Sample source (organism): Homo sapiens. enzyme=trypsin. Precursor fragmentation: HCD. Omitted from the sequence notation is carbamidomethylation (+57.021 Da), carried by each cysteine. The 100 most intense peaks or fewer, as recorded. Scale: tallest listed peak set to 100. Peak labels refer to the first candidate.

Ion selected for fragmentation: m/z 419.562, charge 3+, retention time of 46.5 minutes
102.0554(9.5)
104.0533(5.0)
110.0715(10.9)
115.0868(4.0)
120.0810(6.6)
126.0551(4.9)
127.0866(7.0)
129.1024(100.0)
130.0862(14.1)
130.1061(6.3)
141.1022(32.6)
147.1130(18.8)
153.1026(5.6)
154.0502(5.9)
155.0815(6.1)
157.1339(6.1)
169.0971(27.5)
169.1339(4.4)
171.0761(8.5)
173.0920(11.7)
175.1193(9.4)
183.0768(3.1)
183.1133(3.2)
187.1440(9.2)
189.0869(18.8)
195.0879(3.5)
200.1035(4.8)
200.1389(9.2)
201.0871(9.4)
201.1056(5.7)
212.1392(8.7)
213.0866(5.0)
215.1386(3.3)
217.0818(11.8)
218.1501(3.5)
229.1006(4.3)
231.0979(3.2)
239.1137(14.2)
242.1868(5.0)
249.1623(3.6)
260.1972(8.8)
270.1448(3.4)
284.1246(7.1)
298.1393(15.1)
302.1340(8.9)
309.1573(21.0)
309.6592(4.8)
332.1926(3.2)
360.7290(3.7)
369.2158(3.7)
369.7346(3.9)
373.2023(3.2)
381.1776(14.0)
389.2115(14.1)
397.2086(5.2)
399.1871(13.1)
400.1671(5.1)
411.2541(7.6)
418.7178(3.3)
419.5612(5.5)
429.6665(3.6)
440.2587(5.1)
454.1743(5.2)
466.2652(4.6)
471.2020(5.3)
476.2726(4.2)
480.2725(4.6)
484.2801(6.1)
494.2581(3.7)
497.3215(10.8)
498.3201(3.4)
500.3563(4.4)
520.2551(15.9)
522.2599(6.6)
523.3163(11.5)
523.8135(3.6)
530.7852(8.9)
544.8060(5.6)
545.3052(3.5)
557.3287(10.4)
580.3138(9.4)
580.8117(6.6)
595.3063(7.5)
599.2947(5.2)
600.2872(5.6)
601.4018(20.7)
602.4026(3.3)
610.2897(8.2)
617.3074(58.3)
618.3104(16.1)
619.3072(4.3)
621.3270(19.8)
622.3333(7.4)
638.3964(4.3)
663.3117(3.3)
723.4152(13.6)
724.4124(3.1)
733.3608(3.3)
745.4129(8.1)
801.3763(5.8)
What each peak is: 102.06 (immonium E); 104.05 (immonium M); 129.10 (y1-H2O); 130.09 (y1-NH3); 130.11 (y1-H2O 13C); 141.10 (a2); 147.11 (y1); 169.10 (b2); 200.14 (y2-H2O); 218.15 (y2); 270.14 (a3); 284.12 (int(AET-H2O)); 298.14 (b3); 302.13 (int(AET)); 309.16 (y6²⁺); 309.66 (y6²⁺ 13C); 332.19 (y3); 369.22 (b7²⁺); 373.20 (y7²⁺); 381.18 (b4-H2O); 389.21 (y4); 399.19 (b4); 400.17 (int(PMGN)); 419.56 (precursor³⁺); 471.20 (int(PMGNA)); 480.27 (y9²⁺); 494.26 (b5-H2O); 520.26 (y5); 580.31 (y11²⁺); 580.81 (y11²⁺ 13C); 600.29 (y6-NH3); 617.31 (y6); 618.31 (y6 13C)
Match: PAETLKPMGNAK (high)
Mods: none | Formula: C54H93N15O17S | Calculated mass: 1255.6595 Da | Explained intensity: 51% | Bond coverage: 11 of 11 | From protein: Myosin light chain kinase, smooth muscle (MYLK, Q15746) | Species: Homo sapiens | Precursor neutral mass: 1255.664 Da | Residues the ladder does not order: none